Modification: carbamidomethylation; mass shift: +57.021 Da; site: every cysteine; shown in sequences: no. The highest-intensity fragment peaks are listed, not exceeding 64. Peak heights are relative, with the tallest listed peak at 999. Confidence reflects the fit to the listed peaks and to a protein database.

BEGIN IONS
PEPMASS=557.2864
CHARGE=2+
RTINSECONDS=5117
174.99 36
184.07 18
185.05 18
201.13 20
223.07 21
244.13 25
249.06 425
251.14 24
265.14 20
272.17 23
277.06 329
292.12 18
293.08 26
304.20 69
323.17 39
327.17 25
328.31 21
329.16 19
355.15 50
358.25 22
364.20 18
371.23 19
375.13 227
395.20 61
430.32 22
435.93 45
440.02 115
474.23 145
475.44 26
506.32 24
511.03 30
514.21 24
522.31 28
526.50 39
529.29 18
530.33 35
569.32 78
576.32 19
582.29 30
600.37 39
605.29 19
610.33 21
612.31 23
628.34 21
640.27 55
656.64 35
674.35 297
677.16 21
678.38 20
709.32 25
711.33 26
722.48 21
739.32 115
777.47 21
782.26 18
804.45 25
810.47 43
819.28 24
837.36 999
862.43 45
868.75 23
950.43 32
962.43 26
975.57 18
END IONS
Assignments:
174.99,y(1)
304.20,y(2)
375.13,y(3)
474.23,y(4)
674.35,y(6)
837.36,y(7)
950.43,y(8)
277.06,b(2)
440.02,b(3)
569.32,b(4)
640.27,b(5)
739.32,b(6)
810.47,b(7)
819.28,y(7)-H2O
249.06,a(2)
612.31,a(5)
711.33,a(6)
Peptide call: YLYEAVAER
Probability correct: 0.99
PTMs: none; Calculated mass: 1112.5502 Da; Precursor error: +7.2 ppm; Matched intensity: 71%; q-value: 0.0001; Neutral mass: 1112.558 Da; Order not shown by the fragments: none

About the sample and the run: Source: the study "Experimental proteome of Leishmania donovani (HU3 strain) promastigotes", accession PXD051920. The sample material stems from Leishmania donovani. Recorded for this sample: strain: HU3; material: promastigote cells; time: mid-logarithmic growth phase; medium: RPMI with 10% fetal bovine serum and hemin. Peptides were generated by digestion with trypsin. Run on LTQ Orbitrap Velos. Fragment masses are of low resolution, good to about 0.5 m/z.